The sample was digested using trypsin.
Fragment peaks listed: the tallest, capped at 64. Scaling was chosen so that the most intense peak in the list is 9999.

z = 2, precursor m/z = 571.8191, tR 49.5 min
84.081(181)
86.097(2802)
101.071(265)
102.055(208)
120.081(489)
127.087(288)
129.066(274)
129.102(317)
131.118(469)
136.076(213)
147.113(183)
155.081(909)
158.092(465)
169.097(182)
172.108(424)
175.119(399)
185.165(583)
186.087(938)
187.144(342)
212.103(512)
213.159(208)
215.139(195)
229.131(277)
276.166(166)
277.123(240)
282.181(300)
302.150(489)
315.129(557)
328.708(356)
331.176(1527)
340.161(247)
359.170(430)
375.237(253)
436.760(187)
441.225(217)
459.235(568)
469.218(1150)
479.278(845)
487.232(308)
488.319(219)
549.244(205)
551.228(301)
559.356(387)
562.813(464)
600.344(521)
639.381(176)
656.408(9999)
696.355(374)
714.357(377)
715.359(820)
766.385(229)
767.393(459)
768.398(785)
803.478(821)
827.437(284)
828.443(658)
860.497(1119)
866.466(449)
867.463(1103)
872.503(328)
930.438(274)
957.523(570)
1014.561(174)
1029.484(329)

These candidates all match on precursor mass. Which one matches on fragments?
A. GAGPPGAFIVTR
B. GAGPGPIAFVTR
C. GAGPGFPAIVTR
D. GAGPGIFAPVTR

Candidate C: GAGPGFPAIVTR. Matched b and y ions stand at 11 for A, 12 for B, 15 for C and 12 for D.

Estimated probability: 99%
Matched peaks: imm(L/I) at 86.097, a2 at 101.071, imm(F) at 120.081, GP-CO internal at 127.087, b2 at 129.066, GP internal at 155.081, a3 at 158.092, PA internal at 169.097, y1 at 175.119, IV-CO internal at 185.165, b3 at 186.087, GPG internal at 212.103, IV internal at 213.159, y2 at 276.166, PAI internal at 282.181, PGF internal at 302.150, y6^2+ at 328.708, b5 at 340.161, GPGF internal at 359.170, y3 at 375.237, a6 at 459.235, b6-H2O at 469.218, y9^2+ at 479.278, b6 at 487.232, y4 at 488.319, y5 at 559.356, prec-H2O^2+ at 562.813, y6-NH3 at 639.381, y6 at 656.408, b9 at 768.398, y7 at 803.478, y8 at 860.497